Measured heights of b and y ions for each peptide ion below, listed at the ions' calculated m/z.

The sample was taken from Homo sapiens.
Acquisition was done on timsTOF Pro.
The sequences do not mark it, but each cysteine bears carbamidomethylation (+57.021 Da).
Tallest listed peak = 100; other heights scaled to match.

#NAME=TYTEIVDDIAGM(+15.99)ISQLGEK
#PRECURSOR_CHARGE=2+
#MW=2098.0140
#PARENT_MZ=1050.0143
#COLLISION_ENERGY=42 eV
Peak m/z;int;assignment
333.177;47.09;y3
1049.530;81.88;y10
1050.499;100.00;b9
1121.536;46.39;b10
1178.558;45.65;b11

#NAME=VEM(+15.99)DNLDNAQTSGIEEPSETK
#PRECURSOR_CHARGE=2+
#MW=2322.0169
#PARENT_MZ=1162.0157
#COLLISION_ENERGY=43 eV
Peak m/z;int;assignment
561.288;48.46;y5
690.330;68.02;y6
718.308;90.72;b6
833.335;75.24;b7
947.378;45.36;b8
989.479;81.45;y9
1146.473;92.77;b10
1177.558;100.00;y11
1334.553;49.49;b12
1504.658;9.28;b14

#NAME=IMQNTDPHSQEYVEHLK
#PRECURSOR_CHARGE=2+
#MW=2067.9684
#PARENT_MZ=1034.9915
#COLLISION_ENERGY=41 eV
Peak m/z;int;assignment
373.190;92.68;b3
397.256;63.43;y3
487.233;100.00;b4
703.308;89.01;b6
917.473;59.77;y7
1269.622;62.21;y10

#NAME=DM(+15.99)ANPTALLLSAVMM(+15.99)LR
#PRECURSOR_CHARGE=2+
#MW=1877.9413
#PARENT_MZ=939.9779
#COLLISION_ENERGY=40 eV
Peak m/z;int;assignment
448.150;35.35;b4
566.279;74.76;y4
665.347;45.46;y5
717.287;86.87;b7
823.416;100.00;y7
936.501;60.60;y8
1049.585;78.81;y9
1162.669;82.81;y10
1334.753;59.62;y12

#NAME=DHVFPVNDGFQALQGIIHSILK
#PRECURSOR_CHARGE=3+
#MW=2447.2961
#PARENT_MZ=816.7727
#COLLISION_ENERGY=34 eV
Peak m/z;int;assignment
253.093;45.36;b2
352.162;82.47;b3
440.784;45.36;y8^2
491.225;64.45;b9^2
499.230;44.85;b4
564.759;87.11;b10^2
596.283;5.67;b5
597.372;28.34;y5
628.788;100.00;b11^2
664.307;59.28;b12^2
695.351;25.78;b6
710.456;74.76;y6
734.438;53.08;y13^2
762.948;59.28;y14^2
809.394;61.87;b7
813.389;39.18;b15^2
820.462;11.85;y15^2
823.540;23.19;y7
880.561;31.45;y8
924.421;37.62;b8
975.544;31.96;y18^2
981.442;42.77;b9
1008.620;43.31;y9
1049.078;26.81;y19^2
1095.061;51.56;b20^2
1098.612;59.81;y20^2
1121.704;5.15;y10
1128.511;61.33;b10
1192.741;23.19;y11
1256.569;32.98;b11
1327.607;27.32;b12

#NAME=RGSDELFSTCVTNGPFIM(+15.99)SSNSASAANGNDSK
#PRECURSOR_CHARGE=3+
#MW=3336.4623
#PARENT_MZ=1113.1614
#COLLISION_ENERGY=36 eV
Peak m/z;int;assignment
545.231;50.78;b5
634.279;70.31;y6
658.315;75.00;b6
705.316;31.25;y7
762.841;7.03;b14^2
776.353;57.03;y8
805.384;49.22;b7
863.385;51.56;y9
884.902;100.00;b16^2
934.422;64.06;y10
935.915;84.38;y19^2
941.444;46.09;b17^2
993.464;53.12;b9
1043.461;33.59;y21^2
1159.015;60.94;b21^2
1222.529;52.34;y13
1223.534;7.03;y24^2
1238.049;87.50;b23^2
1252.563;9.38;b11
1309.562;50.00;y14

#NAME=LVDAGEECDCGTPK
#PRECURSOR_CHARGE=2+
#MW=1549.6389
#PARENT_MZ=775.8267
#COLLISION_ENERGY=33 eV
Peak m/z;int;assignment
328.187;100.00;b3
345.213;52.20;y3
399.224;44.82;b4
402.235;28.56;y4
456.245;13.31;b5
562.265;35.96;y5
585.288;45.80;b6
677.292;50.73;y6
714.330;35.47;b7
837.323;28.08;y7
874.361;41.38;b8
966.366;29.57;y8
1095.408;24.63;y9
1152.430;28.56;y10
1223.467;30.05;y11
1307.488;22.66;b12
1338.494;41.38;y12